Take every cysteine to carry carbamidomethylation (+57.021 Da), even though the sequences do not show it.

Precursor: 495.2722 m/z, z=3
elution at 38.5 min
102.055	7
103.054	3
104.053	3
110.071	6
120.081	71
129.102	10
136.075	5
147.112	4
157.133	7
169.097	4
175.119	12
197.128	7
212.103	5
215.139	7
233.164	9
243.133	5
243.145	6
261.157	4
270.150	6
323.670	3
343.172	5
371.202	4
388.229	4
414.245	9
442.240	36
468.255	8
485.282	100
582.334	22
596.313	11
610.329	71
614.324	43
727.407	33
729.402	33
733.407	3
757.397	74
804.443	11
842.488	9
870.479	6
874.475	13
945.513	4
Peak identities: 175.119 y1 +R; 388.229 y3 +NV; 485.282 y4 +P; 243.145 y4 2+; 614.324 y5 +E; 727.407 y6 +I; 874.475 y7 +F; 945.513 y8 +A; 343.172 b3 +RDA; 442.240 b4 +V; 270.150 b5 2+ +P; 610.329 b6 +A; 757.397 b7 +F; 870.479 b8 +I; 371.202 y3-NH3; 468.255 y4-NH3; 596.313 y5-H2O; 414.245 a4; 582.334 a6; 729.402 a7; 842.488 a8; 169.097 int PA; 197.128 int VP; 212.103 int PN; 215.139 int IE-CO; 233.164 int FI-CO; 243.133 int IE; 261.157 int FI; 102.055 immonium E; 120.081 immonium F
First choice: RDAVPAFIEPNVR
Confidence in the match: secure
PTMs: none | Elemental formula: C66H106N20O19 | Calculated monoisotopic mass: 1482.7943 Da | Bond coverage: 9 of 12 | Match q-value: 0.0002 | Organism: Homo sapiens | Precursor neutral mass: 1482.795 Da | Stretches of unproven order: R1-A3, N11-V12

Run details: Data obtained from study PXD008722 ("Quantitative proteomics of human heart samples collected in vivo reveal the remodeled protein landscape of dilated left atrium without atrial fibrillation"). The biological material was derived from Homo sapiens. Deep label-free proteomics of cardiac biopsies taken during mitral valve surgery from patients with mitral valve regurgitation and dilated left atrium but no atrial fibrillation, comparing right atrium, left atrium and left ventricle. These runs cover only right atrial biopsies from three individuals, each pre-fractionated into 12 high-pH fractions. Recorded for this sample: material: right atrium biopsy; clinical group: mitral valve regurgitation; fraction: 11. The proteins had been digested by trypsin. Instrument used: Q Exactive. Fragmentation used: HCD.